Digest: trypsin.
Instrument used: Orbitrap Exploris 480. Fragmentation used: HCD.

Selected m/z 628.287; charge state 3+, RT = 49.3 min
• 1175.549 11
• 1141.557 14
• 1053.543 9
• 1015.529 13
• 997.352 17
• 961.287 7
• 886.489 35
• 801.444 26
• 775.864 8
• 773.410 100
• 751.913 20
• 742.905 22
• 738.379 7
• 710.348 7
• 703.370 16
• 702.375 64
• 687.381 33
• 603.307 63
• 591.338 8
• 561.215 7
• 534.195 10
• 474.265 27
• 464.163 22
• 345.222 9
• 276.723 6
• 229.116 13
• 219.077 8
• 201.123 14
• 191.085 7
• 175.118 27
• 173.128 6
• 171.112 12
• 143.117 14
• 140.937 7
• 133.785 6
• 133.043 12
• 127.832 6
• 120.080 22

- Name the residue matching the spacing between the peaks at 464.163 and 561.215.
  Here the gap is 97.052, a match for proline (P) with its residue mass of 97.053.

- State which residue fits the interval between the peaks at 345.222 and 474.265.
  Measured gap 129.043 versus residue mass 129.043: a match to glutamate (E).

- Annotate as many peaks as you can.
  175.118 y1 +R, 345.222 y3 +AV, 474.265 y4 +E, 603.307 y5 +E, 702.375 y6 +V, 773.410 y7 +A, 886.489 y8 +I, 1015.529 y9 +E, 710.348 y12(2+) +PFC(cam), 219.077 b2 +MS, 464.163 b4 +MN, 561.215 b5 +P, 997.352 b8 +FC(cam)E, 191.085 a2, 143.117 int AV-CO, 171.112 int AV, 201.123 int VE-CO, 229.116 int VE, 534.195 int PFC(cam)E, 120.080 F immonium, 133.043 C(cam) immonium

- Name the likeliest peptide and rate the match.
  MSMNPFC(cam)EIAVEEAVR - 0.99

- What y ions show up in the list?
  y1, y3, y4, y5, y6, y7, y8, y9 and y12.